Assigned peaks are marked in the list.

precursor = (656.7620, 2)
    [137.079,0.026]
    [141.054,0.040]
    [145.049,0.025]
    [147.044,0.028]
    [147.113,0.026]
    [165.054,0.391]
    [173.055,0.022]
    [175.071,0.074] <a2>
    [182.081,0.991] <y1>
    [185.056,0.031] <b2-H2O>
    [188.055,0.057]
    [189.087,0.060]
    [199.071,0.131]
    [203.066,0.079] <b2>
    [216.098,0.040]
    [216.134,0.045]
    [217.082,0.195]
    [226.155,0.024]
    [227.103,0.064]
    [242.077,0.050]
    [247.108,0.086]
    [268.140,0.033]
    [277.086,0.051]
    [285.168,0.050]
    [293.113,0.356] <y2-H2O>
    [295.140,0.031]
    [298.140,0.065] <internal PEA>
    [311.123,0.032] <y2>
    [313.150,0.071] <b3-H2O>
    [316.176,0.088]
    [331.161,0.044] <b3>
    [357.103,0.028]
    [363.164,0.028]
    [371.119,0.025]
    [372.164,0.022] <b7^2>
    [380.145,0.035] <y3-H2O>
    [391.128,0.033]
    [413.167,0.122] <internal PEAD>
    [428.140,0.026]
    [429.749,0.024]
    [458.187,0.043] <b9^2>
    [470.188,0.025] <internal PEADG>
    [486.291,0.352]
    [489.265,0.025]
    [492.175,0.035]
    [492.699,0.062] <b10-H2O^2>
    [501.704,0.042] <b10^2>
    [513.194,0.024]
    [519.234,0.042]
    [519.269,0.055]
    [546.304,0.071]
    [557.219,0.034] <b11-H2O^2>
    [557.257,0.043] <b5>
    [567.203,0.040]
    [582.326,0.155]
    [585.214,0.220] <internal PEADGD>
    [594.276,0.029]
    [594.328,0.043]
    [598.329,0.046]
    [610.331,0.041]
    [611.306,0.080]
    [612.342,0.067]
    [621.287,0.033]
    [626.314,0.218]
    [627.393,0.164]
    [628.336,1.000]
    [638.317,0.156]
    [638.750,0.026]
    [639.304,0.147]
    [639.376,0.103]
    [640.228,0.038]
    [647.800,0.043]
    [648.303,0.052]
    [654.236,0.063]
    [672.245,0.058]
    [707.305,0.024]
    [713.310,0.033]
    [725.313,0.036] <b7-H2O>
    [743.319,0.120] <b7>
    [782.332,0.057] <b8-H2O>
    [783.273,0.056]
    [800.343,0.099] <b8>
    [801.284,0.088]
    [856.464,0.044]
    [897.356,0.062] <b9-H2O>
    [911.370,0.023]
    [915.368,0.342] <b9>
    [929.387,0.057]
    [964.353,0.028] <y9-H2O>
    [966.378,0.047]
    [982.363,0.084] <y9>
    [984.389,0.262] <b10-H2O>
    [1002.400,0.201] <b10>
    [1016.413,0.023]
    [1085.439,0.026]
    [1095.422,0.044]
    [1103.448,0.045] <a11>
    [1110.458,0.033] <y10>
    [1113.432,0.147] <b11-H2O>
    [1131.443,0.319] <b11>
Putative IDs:
* DSKPEADGDSEY 99%
Modifications: none
Calculated mass: 1311.5103 Da
Mass error: -0.6 ppm
Intensity explained: 44%
Backbone bonds with an ion: 8 of 11
From protein: Zinc finger protein 609 (ZNF609, O15014)
Organism: Homo sapiens
Measured neutral mass: 1311.509 Da

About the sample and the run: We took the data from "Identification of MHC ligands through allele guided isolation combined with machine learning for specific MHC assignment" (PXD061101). Species sampled: Homo sapiens. Sample details: strain: LP-1; material: cell line MHC class I immunopeptides; extract: sequential acetonitrile elution (mix). No protease was added before measurement. The spectra come from Q Exactive, and fragmentation was by HCD.